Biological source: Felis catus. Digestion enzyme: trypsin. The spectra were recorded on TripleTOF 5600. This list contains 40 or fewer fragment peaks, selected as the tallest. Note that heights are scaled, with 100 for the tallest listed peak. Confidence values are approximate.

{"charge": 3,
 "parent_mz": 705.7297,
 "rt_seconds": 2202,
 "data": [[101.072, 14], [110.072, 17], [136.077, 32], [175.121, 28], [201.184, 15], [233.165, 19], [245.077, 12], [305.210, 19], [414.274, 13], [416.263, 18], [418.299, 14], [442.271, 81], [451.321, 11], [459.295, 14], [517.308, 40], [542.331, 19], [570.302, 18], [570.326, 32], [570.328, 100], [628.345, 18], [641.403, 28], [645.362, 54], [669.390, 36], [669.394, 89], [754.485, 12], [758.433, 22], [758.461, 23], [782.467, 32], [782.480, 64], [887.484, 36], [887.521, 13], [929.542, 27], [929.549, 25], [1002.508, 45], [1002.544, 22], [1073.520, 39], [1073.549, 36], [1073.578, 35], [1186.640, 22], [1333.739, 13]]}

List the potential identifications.
(itraq8)-HQVLFIADEIQTGLAR - 99%

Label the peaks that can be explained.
[(570.328, "b2"), (669.394, "b3"), (442.271, "b1"), (782.480, "b4"), (645.362, "y6"), (1002.508, "y9"), (517.308, "y5"), (1073.549, "y10"), (887.484, "y8"), (641.403, "a3"), (175.121, "y1"), (929.549, "b5"), (758.461, "y7"), (1186.640, "y11"), (305.210, "whole tag"), (542.331, "a2"), (628.345, "y6-NH3"), (416.263, "y4"), (110.072, "immonium H"), (414.274, "a1"), (754.485, "a4"), (245.077, "internal DE")]